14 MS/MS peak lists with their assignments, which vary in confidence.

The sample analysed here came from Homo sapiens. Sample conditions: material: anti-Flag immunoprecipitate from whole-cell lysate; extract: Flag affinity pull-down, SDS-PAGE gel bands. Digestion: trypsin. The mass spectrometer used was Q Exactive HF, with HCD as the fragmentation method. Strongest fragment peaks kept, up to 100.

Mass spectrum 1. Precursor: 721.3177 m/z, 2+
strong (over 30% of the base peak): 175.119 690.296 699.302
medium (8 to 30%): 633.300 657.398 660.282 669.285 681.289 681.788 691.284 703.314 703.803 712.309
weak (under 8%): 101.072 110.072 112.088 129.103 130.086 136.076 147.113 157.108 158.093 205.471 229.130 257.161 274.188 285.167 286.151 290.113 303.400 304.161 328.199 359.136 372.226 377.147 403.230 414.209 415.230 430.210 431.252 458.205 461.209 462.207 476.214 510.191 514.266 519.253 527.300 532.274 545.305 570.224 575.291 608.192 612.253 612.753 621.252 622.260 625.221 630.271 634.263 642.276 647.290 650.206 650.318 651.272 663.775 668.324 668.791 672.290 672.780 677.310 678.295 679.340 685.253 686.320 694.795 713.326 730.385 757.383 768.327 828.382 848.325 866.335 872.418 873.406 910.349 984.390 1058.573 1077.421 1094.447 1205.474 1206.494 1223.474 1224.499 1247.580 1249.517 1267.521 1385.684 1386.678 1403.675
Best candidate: RAGELTEDEVER with a calcium ion in place of two protons (+37.947 Da) (unlocalised) (90%)
Taxon: Homo sapiens
Peaks accounted for:
- 175.119: y1
- 712.309: prec-H2O++
- 532.274: y4
- 514.266: y4-H2O
- 414.209: b4
- 157.108: y1-H2O
- 285.167: b3
- 1267.521: b11
- 685.253: y5
- 570.224: y9-H2O++
- 403.230: y3
- 757.383: b7
- 112.088: R-NH3 immonium
- 634.263: b11++
- 286.151: y2-H2O
- 910.349: b8
- 158.093: y1-NH3
- 304.161: y2
- 527.300: b5

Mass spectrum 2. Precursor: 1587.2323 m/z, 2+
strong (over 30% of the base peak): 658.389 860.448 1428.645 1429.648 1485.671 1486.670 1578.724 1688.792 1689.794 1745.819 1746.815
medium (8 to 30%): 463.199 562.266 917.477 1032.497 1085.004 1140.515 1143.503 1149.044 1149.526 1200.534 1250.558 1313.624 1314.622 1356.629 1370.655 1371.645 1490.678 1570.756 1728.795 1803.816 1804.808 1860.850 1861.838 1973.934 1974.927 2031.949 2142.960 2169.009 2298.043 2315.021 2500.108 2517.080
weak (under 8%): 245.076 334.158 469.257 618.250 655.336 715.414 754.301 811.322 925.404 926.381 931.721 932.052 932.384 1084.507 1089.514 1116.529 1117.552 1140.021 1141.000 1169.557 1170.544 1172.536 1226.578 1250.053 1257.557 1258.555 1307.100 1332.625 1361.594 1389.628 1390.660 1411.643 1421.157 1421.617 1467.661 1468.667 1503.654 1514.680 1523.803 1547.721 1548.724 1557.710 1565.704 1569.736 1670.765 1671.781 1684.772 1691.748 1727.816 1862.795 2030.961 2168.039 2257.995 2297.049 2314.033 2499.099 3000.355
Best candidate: FWEVISDEH(+57.02)GIDPTGTYHGDSDLQLER (35%); or FWEVISDEHGIDPTGTYH(+57.02)GDSDLQLER (15%); or FWEVISDEHGID(+57.02)PTGTYHGDSDLQLER (10%); or FWEVISDEHGIDPTGTYHGD(+57.02)SDLQLER (10%)
Peaks accounted for (best match):
- 1689.794: y15 iso1
- 1486.670: b12 iso1
- 1688.792: y15
- 1485.671: b12
- 1578.724: prec-NH3++
- 860.448: y7
- 658.389: y5
- 1200.534: b9
- 1974.927: y18 iso1
- 1032.497: y9
- 1804.808: y16 iso1
- 463.199: b3
- 1250.558: y22++ iso1
- 1085.004: y19++ iso1
- 2500.108: y22 iso1
- 1140.515: y20-NH3++
- 1973.934: y18
- 2298.043: y20 iso1
- 562.266: b4
- 1314.622: y11-H2O
- 1803.816: y16
- 1490.678: y13
- 1370.655: b11
- 1149.044: y20++
- 1671.781: y15-NH3
- 1258.555: b22++
- 1084.507: y19++
- 1169.557: y10
- 334.158: b2
- 1257.557: b10
- 1172.536: a9
- 2499.099: y22
- 2297.049: y20
- 2314.033: b20
- 1250.053: y22++
- 1670.765: y15-H2O
- 1468.667: b12-H2O iso1
- 1332.625: y11
- 1411.643: y25-H2O++
- 1140.021: y20-H2O++
- 1467.661: b12-H2O

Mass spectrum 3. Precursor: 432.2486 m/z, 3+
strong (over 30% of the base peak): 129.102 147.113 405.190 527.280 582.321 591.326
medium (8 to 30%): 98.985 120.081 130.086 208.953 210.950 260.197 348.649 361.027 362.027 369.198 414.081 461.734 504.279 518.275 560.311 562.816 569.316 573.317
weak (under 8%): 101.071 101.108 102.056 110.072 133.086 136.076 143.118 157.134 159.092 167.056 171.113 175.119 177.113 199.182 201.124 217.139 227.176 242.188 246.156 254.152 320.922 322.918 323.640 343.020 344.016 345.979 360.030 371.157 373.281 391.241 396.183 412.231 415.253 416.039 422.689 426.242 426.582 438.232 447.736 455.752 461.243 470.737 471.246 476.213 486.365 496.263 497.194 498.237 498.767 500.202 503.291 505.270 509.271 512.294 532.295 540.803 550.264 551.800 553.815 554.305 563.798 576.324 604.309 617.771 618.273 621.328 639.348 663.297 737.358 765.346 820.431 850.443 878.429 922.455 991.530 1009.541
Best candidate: LGTLSALDILIK with a calcium ion in place of two protons (+37.947 Da) (unlocalised) (90%)
Taxon: Homo sapiens
Peaks accounted for:
- 591.326: y11++
- 582.321: y11-H2O++
- 129.102: y1-H2O
- 147.113: y1
- 130.086: y1-NH3
- 260.197: y2
- 562.816: y10++
- 553.815: y10-H2O++
- 171.113: b2
- 143.118: a2
- 486.365: y4
- 512.294: y9++
- 426.242: prec-H2O+++
- 922.455: b9
- 621.328: y5-H2O
- 373.281: y3
- 554.305: y10-NH3++
- 455.752: y8++
- 503.291: y9-H2O++
- 101.108: K immonium
- 242.188: y2-H2O
- 254.152: b3-H2O
- 412.231: y7++

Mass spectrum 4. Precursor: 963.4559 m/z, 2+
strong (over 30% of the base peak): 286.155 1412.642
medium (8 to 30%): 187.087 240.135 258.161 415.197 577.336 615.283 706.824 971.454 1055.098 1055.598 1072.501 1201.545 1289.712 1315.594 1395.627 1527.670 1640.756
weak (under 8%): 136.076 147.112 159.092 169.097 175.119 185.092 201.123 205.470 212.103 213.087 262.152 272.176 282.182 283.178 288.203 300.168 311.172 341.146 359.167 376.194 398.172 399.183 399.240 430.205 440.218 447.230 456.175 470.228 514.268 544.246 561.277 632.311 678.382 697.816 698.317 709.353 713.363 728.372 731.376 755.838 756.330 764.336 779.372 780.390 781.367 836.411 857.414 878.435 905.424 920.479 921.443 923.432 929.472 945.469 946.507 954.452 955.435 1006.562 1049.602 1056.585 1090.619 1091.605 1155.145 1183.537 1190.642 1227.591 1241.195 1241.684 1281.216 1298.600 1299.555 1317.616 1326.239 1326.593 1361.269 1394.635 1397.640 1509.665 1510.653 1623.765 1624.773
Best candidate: unknown

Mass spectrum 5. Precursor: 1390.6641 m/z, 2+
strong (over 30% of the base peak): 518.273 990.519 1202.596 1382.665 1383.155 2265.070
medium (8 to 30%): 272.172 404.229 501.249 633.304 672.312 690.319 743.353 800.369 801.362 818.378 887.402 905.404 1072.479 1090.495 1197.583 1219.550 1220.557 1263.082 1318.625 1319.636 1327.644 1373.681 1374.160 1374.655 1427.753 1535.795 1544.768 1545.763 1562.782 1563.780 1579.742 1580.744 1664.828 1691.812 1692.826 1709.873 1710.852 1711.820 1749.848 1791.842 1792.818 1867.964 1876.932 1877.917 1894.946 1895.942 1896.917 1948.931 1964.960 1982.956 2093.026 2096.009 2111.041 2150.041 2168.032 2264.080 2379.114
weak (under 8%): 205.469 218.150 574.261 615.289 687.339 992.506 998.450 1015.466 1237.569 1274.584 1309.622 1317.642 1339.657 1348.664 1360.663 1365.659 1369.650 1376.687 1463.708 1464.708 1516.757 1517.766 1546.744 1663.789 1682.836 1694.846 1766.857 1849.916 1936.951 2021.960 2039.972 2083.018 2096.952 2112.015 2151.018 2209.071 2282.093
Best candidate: SGPFGQIFRPDNFVFGQS(-18.01)GAGNNWAK (85%)
Residues the ladder does not order: S1-G2, P3-Q6, F8-R9, P10-D11, S18-N22, A25-K26
Peaks accounted for:
- 518.273: y4
- 1202.596: b11
- 990.519: b9
- 1563.780: b14 iso1
- 887.402: y17-NH3++
- 1895.942: b17 iso1
- 672.312: y6-NH3
- 1877.917: b17-NH3
- 1562.782: b14
- 1692.826: b15-NH3
- 800.369: y8-NH3
- 1545.763: b14-NH3
- 1318.625: y24++
- 404.229: y3
- 1691.812: b15-H2O
- 1709.873: b15
- 1544.768: b14-H2O
- 1894.946: b17
- 1749.848: b16-NH3
- 743.353: y7-NH3
- 1876.932: b17-H2O
- 501.249: y4-NH3
- 1766.857: b16
- 1464.708: y14
- 1317.642: y13
- 1463.708: b13
- 1309.622: y24-H2O++
- 218.150: y2
- 615.289: y5-NH3
- 687.339: b7
- 574.261: b6

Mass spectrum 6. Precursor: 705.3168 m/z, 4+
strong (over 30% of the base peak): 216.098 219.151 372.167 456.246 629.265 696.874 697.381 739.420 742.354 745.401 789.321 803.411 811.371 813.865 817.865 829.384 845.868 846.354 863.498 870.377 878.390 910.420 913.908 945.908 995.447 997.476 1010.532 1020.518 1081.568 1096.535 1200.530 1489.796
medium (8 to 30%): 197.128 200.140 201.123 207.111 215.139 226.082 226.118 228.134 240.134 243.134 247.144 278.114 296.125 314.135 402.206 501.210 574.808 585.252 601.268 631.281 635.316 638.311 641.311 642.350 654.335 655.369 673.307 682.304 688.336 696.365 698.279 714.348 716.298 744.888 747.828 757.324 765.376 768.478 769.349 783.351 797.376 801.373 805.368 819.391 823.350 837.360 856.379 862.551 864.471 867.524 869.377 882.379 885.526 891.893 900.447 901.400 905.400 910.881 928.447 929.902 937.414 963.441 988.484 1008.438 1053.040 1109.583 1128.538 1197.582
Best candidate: AYHEQLTVAEITNAC(+57.02)FEPANQM(+15.99)VK with a calcium ion in place of two protons (+37.947 Da) (unlocalised) (40%)
Peaks accounted for:
- 803.411: y7
- 811.371: y14-NH3++
- 629.265: b5
- 742.354: b6
- 870.377: b15++
- 372.167: b3
- 207.111: a2
- 402.206: y7++
- 501.210: b4
- 1008.438: b17++
- 635.316: y5
- 929.902: y16-H2O++

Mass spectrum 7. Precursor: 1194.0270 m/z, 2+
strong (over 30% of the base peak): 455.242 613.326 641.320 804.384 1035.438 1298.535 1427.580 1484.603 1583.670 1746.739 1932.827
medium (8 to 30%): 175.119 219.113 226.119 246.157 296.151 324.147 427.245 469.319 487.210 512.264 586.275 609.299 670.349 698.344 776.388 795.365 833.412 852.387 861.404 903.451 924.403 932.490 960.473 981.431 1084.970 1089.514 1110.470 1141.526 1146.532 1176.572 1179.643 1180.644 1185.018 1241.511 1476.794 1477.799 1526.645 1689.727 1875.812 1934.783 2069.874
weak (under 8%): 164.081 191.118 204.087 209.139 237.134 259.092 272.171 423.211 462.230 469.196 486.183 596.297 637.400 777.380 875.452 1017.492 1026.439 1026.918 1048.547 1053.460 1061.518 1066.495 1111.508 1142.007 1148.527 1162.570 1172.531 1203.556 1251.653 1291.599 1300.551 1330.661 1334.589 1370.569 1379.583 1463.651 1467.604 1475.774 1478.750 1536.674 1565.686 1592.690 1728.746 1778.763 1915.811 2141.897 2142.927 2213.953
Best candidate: AFVHWYVGEGMEEGE(+57.02)FSEAR (50%); or AFVHWYVGEGME(+57.02)EGEFSEAR (15%); or AFVHWYVGEGMEE(+57.02)GEFSEAR (5%)
Peaks accounted for (best match):
- 1746.739: y15
- 1484.603: y13
- 1932.827: y16
- 1583.670: y14
- 455.242: b4
- 641.320: b5
- 1427.580: y12
- 804.384: b6
- 1298.535: y11
- 1035.438: y17++
- 613.326: a5
- 903.451: b7
- 1241.511: y10
- 960.473: b8
- 427.245: a4
- 324.147: internal HW
- 246.157: y2
- 175.119: y1
- 852.387: y7
- 1185.018: prec-H2O++
- 795.365: y6
- 1146.532: b10
- 981.431: y8
- 1110.470: y9
- 1084.970: y18++
- 609.299: y5
- 1089.514: b9
- 219.113: b2
- 2069.874: y17
- 776.388: a6
- 586.275: internal VHWY
- 296.151: internal HW-CO
- 487.210: internal HWY
- 1026.918: y17-NH3++
- 1778.763: b15
- 462.230: y4
- 191.118: a2
- 1592.690: b14
- 209.139: internal VH-CO
- 237.134: internal VH
- 1026.439: y17-H2O++
- 2141.897: b18
- 259.092: internal EE
- 1061.518: a9

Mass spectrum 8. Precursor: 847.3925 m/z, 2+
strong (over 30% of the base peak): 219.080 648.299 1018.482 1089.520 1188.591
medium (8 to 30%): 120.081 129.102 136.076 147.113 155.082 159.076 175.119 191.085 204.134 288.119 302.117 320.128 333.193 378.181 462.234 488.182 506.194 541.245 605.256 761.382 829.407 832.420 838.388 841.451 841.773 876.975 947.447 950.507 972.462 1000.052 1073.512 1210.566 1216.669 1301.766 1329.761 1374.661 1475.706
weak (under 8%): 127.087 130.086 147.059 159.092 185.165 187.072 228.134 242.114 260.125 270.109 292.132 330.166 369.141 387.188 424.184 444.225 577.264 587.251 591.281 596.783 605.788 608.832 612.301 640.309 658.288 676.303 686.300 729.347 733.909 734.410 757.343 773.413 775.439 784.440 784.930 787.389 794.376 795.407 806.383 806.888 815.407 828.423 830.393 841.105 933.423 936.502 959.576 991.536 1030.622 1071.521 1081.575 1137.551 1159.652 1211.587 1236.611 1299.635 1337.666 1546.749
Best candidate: M(+15.99)ATE(+57.02)VAADALGEEWK (90%)
Taxon: Homo sapiens
Residues the ladder does not order: none
Peaks accounted for:
- 1089.520: y10
- 219.080: b2
- 1188.591: y11
- 1018.482: y9
- 648.299: y5
- 947.447: y8
- 832.420: y7
- 1374.661: y12
- 191.085: a2
- 129.102: y1-H2O
- 1475.706: y13
- 488.182: b4-H2O
- 320.128: b3
- 302.117: b3-H2O
- 761.382: y6
- 288.119: internal TE(+57.02)
- 506.194: b4
- 333.193: y2
- 147.113: y1
- 155.082: b2-CH4SO
- 605.256: b5
- 462.234: y3
- 838.388: prec-H2O++
- 159.076: internal AD-CO
- 729.347: y13-H2O++
- 270.109: internal TE(+57.02)-H2O
- 591.281: y4
- 159.092: W immonium
- 387.188: internal TE(+57.02)V
- 587.251: b5-H2O
- 577.264: a5
- 130.086: y1-NH3
- 260.125: internal TE(+57.02)-CO
- 658.288: b6-H2O
- 676.303: b6
- 444.225: y3-H2O
- 1071.521: y10-H2O
- 292.132: a3
- 1546.749: y14
- 612.301: b6-CH4SO
- 187.072: internal AD

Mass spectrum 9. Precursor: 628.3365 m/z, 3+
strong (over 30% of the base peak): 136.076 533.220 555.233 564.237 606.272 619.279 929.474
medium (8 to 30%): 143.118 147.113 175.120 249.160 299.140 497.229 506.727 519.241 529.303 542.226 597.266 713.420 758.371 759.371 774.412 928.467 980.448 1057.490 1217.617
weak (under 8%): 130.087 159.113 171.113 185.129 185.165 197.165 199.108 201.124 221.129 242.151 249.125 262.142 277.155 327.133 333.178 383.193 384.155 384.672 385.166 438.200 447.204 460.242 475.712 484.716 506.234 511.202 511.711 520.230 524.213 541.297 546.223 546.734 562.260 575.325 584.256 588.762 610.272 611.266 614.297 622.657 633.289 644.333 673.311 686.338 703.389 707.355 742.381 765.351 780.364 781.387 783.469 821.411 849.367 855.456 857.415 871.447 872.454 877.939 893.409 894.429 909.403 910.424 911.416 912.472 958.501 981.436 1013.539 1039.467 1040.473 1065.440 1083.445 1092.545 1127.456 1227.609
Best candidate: KILDSVGIEADD(-18.01)DRLNK (15%); or KILDSVGIEADDD(-18.01)RLNK (15%); or KILDSVGIEAD(-18.01)DDRLNK (5%)
Peaks accounted for (best match):
- 929.474: y8 iso1
- 928.467: y8
- 147.113: y1
- 1057.490: y9
- 713.420: b7
- 1227.609: y11
- 821.411: y15++
- 130.087: y1-NH3
- 857.415: y7
- 614.297: y11++
- 1040.473: y9-NH3
- 911.416: y8-NH3
- 910.424: y8-H2O
- 877.939: y16++
- 1039.467: y9-H2O
- 707.355: y13++
- 622.657: prec-NH3+++
- 742.381: y6

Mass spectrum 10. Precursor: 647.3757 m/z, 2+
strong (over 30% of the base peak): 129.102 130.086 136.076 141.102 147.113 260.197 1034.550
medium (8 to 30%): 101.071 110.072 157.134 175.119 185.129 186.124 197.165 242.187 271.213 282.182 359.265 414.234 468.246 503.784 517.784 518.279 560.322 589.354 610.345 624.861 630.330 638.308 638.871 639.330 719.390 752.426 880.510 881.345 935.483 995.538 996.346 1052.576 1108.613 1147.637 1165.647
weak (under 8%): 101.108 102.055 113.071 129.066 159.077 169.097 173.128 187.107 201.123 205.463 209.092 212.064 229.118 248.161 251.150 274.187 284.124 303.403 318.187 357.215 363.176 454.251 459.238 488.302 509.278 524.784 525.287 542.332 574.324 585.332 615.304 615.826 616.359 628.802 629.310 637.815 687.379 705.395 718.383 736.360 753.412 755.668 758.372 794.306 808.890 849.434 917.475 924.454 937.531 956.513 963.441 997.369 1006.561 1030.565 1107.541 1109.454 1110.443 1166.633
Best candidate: (+57.02)-KIDKYTEVLK (60%); or K(+57.02)IDKYTEVLK (15%)
Peaks accounted for (best match):
- 129.102: y1-H2O
- 147.113: y1
- 1034.550: b8
- 260.197: y2
- 136.076: Y immonium
- 130.086: y1-NH3
- 995.538: y8
- 1147.637: b9
- 935.483: b7
- 517.784: b8++
- 638.871: prec-NH3++
- 186.124: b1
- 752.426: y6
- 468.246: b7++
- 359.265: y3
- 414.234: b3
- 242.187: y2-H2O
- 282.182: b2-NH3
- 1108.613: y9
- 880.510: y7
- 271.213: a2
- 589.354: y5
- 201.123: internal ID-CO
- 687.379: b5-H2O
- 102.055: E immonium
- 542.332: b4
- 574.324: b9++
- 101.108: K immonium
- 1006.561: a8
- 357.215: internal IDK
- 459.238: b7-H2O++
- 917.475: b7-H2O
- 705.395: b5
- 488.302: y4
- 229.118: internal ID

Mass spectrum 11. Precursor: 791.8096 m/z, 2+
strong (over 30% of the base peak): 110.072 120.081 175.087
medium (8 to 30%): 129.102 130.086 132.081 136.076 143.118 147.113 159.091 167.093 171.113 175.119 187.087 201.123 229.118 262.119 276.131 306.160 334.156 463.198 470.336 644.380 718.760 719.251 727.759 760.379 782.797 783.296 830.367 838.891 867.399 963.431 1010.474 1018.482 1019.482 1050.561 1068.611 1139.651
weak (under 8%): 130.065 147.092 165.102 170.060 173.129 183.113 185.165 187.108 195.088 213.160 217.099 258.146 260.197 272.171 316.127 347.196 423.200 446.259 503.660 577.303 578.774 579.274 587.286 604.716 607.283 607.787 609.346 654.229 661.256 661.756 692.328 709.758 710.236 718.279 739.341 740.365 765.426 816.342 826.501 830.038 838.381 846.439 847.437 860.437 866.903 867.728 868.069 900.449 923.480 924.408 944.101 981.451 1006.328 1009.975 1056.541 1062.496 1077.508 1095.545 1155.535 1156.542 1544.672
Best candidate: FNADEFEDMVAEK with a calcium ion in place of two protons (+37.947 Da) (unlocalised) (75%)
Peaks accounted for:
- 120.081: F immonium
- 783.296: prec-NH3++
- 129.102: y1-H2O
- 782.797: prec-H2O++
- 147.113: y1
- 262.119: b2
- 130.086: y1-NH3
- 577.303: y5
- 316.127: b3-NH3
- 661.756: y11++ iso1
- 347.196: y3
- 709.758: y12-NH3++
- 1006.328: b8
- 661.256: y11++
- 258.146: y2-H2O
- 446.259: y4
- 692.328: y6
- 718.279: y12++

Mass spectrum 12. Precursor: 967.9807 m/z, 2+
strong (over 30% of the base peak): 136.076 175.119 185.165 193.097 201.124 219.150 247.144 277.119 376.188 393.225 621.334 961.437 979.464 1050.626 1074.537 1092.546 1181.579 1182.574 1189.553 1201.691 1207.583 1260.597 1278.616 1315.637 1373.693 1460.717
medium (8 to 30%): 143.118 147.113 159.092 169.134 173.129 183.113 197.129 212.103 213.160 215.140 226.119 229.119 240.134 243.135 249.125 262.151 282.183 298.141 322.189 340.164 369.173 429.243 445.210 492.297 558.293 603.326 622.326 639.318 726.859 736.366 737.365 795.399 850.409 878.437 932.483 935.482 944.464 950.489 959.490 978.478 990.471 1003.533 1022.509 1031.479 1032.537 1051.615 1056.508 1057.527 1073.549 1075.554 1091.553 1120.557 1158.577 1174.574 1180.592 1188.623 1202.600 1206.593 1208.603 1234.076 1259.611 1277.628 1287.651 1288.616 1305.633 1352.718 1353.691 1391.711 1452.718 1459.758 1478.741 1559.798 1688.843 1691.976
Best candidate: unknown

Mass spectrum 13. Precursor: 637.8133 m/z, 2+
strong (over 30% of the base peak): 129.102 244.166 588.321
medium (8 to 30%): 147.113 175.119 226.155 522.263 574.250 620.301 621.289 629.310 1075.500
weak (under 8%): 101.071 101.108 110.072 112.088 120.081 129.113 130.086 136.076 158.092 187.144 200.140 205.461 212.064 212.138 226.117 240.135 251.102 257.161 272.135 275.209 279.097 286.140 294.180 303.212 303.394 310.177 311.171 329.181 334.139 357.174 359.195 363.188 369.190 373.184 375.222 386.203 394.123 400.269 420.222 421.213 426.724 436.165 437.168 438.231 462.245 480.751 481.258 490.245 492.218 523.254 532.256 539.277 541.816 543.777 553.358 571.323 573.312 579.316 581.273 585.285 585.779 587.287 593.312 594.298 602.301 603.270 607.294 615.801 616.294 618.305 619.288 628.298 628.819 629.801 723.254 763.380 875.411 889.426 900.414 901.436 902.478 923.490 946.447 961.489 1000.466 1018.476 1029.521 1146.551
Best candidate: AKEAAE(+57.02)QDVEK (70%)
Peaks accounted for:
- 129.102: y1-H2O
- 147.113: y1
- 629.310: prec-NH3++
- 1075.500: y9
- 311.171: b3-H2O
- 200.140: b2
- 628.819: prec-H2O++
- 602.301: y10++
- 101.071: Q immonium
- 946.447: y8
- 329.181: b3
- 130.086: y1-NH3
- 875.411: y7
- 375.222: y3
- 618.305: y5
- 490.245: y4
- 101.108: K immonium
- 900.414: b8

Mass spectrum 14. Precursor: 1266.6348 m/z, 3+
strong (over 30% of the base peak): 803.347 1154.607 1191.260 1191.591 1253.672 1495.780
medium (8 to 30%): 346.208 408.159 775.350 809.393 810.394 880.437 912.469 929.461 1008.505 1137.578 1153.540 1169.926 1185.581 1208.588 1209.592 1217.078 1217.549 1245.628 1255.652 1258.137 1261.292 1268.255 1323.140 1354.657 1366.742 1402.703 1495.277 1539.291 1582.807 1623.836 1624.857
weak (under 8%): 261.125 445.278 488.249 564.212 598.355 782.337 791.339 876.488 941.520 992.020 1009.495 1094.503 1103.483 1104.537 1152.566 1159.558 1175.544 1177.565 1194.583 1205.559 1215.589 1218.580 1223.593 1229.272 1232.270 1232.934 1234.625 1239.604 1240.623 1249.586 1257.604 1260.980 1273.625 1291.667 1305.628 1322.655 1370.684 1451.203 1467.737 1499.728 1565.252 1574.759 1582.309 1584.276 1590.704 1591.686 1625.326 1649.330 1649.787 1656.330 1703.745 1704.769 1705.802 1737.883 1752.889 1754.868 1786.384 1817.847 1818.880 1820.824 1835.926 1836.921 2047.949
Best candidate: INPYM(+15.99)SSPC(+57.02)HIE(+14.02)MILTEKEQIVPKPEEEVAQK (30%); or INPYM(+15.99)SSPC(+57.02)HIEMILTE(+14.02)KEQIVPKPEEEVAQK (5%)
Peaks accounted for (best match):
- 1154.607: y10
- 1253.672: y11
- 929.461: y8
- 1582.807: y27++ iso1
- 408.159: internal PYM(+15.99)
- 1366.742: y12
- 1539.291: b26-H2O++
- 1623.836: y14
- 1495.277: y25++
- 346.208: y3
- 1137.578: y10-NH3
- 1322.655: b22++
- 1817.847: b31-NH3++
- 1703.745: b14
- 876.488: y15++
- 445.278: y4
- 1582.309: y27++
- 1260.980: prec-NH3+++
- 1590.704: b13
- 782.337: internal PC(+57.02)HIE(+14.02)M
- 488.249: b4
- 791.339: b7-H2O